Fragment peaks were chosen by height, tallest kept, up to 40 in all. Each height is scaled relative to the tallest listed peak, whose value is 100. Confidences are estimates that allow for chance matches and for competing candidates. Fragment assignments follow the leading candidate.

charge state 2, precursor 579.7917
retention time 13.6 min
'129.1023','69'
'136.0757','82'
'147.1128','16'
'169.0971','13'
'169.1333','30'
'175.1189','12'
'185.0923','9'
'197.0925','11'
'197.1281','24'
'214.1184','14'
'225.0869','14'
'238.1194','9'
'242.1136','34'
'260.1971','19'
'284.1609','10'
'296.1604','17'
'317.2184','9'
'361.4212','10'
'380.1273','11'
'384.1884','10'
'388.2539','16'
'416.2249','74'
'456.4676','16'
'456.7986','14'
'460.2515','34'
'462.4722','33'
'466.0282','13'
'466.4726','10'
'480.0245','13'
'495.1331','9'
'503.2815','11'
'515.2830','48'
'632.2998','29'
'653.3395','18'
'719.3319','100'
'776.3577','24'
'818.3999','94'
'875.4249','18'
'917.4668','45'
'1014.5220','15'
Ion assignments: y1 +R (175.1189) | y4 +TSP (460.2515) | y6 +GD (632.2998) | y7 +S (719.3319) | y8 +V (818.3999) | y9 +V (917.4668) | y10 +P (1014.5220) | b2 +[Carbamidomethyl]-SP (242.1136) | a2 (214.1184)
Ranked matches:
  [Carbamidomethyl]-SPVVSGDTSPR, probability 70%
Precursor neutral mass: 1157.569 Da

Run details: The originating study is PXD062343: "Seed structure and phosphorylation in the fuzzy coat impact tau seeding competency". In terms of species, the sample is from Homo sapiens. The study asks how tau filament core structure and phosphorylation of the disordered fuzzy coat affect tau seeding in primary neurons and mice. For the proteomics part, tau was phosphorylated in vitro with single kinases (CK1 delta, GSK3 beta, SAPK4) or a combination of all three. Excised gel bands were analysed by LC-MS/MS to map phosphorylation sites against untreated tau, with one run per treatment. Sample conditions: treatment: SAPK4 (MAPK13) kinase. Proteolytic enzyme: trypsin. Tandem mass spectra were obtained on Orbitrap Exploris 480 by means of HCD fragmentation.